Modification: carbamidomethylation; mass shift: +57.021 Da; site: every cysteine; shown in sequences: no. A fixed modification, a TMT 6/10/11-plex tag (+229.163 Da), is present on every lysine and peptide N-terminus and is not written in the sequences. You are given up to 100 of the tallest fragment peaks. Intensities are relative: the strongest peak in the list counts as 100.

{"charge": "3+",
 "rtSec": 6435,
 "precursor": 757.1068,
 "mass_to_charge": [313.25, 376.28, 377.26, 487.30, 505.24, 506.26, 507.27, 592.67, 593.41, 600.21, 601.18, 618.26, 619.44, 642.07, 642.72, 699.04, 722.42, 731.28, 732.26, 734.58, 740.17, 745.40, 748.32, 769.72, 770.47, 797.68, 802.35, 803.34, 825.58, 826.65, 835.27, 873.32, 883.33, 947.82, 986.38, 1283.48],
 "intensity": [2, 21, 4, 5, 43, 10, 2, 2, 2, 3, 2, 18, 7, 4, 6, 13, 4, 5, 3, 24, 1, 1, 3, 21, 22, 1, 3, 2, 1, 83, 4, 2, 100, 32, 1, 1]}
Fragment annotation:
376.28  y1
377.26  y1 isotope
487.30  y2-H2O
505.24  y2
506.26  y2 isotope
592.67  b9++
600.21  y3-H2O
601.18  y3-H2O isotope
618.26  y3
619.44  y3 isotope
642.07  b10++
699.04  b11++
722.42  b5-H2O
731.28  y4
732.26  y4 isotope
734.58  b12++
769.72  b13++
802.35  y5
803.34  y5 isotope
826.65  b14++
883.33  b15++
947.82  b16++
1283.48  b10
Possible sequences:
1. SLNPVEDEAVIAALLEK [99%]
PTMs: only the fixed ones
Formula: C96[13C]8H175N21[15N]2O32
Precursor error: +0.1 ppm
Share of listed intensity explained: 90%
Cleavages seen: 8 of 16
Taxon: Mus musculus
Peptide ends: one end was not made by the enzyme

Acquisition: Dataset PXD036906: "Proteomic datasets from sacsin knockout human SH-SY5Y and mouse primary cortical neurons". Sample organism: Mus musculus. Digest: trypsin. Spectra were acquired by CID fragmentation. Fragment tolerance: 0.5 m/z.